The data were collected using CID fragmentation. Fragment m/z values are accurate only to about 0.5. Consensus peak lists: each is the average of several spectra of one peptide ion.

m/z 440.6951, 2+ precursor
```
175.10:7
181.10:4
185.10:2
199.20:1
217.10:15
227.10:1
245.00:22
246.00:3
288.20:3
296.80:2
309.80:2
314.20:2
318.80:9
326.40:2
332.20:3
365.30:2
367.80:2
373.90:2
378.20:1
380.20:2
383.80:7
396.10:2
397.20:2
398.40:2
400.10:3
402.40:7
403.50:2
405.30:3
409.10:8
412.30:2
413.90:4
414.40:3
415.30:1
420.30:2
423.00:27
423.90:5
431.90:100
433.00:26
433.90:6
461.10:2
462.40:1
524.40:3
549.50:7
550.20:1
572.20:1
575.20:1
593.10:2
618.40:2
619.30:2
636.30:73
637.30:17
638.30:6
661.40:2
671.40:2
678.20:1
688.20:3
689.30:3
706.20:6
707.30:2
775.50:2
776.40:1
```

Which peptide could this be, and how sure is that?
#1 DESM[Oxidation]NIR | very high

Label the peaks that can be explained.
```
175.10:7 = y1+
181.10:4 = none
185.10:2 = none
199.20:1 = none
217.10:15 = a2+
227.10:1 = none
245.00:22 = b2+
246.00:3 = none
288.20:3 = y2+
296.80:2 = none
309.80:2 = none
314.20:2 = b3-H2O+
318.80:9 = y5++
326.40:2 = none
332.20:3 = b3+
365.30:2 = none
367.80:2 = none
373.90:2 = none
378.20:1 = none
380.20:2 = none
383.80:7 = none
396.10:2 = none
397.20:2 = none
398.40:2 = none
400.10:3 = none
402.40:7 = y3+
403.50:2 = y3+ 13C
405.30:3 = none
409.10:8 = none
412.30:2 = none
413.90:4 = none
414.40:3 = none
415.30:1 = none
420.30:2 = none
423.00:27 = none
423.90:5 = none
431.90:100 = prec-H2O++
433.00:26 = none
433.90:6 = none
461.10:2 = none
462.40:1 = none
524.40:3 = none
549.50:7 = none
550.20:1 = none
572.20:1 = none
575.20:1 = none
593.10:2 = none
618.40:2 = none
619.30:2 = none
636.30:73 = y5+
637.30:17 = y5+ 13C
638.30:6 = none
661.40:2 = none
671.40:2 = none
678.20:1 = none
688.20:3 = b6-H2O+
689.30:3 = b6-NH3+
706.20:6 = b6+
707.30:2 = b6+ 13C
775.50:2 = none
776.40:1 = none
```

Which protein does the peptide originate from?
NADH-quinone oxidoreductase subunit F (nuoF, P31979), residues 79 to 85.

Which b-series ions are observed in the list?
b2, b3 and b6.

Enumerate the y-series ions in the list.
y1, y2, y3 and y5.